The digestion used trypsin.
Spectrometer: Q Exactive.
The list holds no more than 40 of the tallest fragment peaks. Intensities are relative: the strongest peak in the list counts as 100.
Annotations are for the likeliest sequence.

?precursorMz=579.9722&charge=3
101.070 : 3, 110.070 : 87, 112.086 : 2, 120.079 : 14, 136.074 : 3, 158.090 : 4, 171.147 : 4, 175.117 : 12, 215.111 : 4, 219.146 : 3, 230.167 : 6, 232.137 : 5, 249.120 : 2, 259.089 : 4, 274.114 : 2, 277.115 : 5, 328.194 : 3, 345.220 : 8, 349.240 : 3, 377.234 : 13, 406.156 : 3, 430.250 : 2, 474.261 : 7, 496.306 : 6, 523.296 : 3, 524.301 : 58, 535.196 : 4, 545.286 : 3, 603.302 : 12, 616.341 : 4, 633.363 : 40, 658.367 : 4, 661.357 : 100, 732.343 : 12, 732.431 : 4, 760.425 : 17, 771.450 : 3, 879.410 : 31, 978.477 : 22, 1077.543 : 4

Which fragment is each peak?
175.117 y(1)
232.137 y(2)
345.220 y(3)
474.261 y(4)
603.302 y(5)
732.343 y(6)
879.410 y(7)
978.477 y(8)
1077.543 y(9)
377.234 b(1)
524.301 b(2)
661.357 b(3)
760.425 b(4)
430.250 b(5)++
158.090 y(1)-NH3
215.111 y(2)-NH3
328.194 y(3)-NH3
349.240 a(1)
496.306 a(2)
633.363 a(3)
732.431 a(4)
249.120 int(FE-CO)
259.089 int(EE)
277.115 int(FE)
406.156 int(FEE)
535.196 int(FEEE)
110.070 imm(H)
112.086 imm(R-NH3)
120.079 imm(F)
230.167 intact tag

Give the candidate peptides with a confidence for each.
(+229.16)-FFHVVFEEEIGR
Confidence: 99%

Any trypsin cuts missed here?
No site was missed.

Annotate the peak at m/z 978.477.
m/z 978.477 corresponds to y(8), i.e. the last 8 residues (VFEEEIGR), charge 1+.